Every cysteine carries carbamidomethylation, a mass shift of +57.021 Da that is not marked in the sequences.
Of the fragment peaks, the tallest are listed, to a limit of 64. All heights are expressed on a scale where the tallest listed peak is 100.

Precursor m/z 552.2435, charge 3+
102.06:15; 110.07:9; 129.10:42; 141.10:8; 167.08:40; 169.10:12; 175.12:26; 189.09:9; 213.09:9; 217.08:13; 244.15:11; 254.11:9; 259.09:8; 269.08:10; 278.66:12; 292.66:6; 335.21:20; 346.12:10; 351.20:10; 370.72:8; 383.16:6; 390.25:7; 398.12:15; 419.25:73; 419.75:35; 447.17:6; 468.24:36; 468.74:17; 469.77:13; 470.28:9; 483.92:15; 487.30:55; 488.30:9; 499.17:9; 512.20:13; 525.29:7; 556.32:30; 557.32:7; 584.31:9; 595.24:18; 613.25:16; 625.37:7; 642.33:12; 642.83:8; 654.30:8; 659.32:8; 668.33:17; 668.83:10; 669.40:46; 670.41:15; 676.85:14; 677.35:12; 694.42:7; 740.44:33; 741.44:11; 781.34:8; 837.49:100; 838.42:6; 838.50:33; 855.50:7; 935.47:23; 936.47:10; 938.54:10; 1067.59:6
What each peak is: no ion series assigned
Peptide matches: no reliable match

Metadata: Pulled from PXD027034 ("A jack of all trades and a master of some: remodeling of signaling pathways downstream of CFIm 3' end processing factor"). The sample derives from Homo sapiens. The sample: material: cultured cells (cell line). Acquisition was done on Q Exactive HF. Fragment tolerance: 0.5 m/z.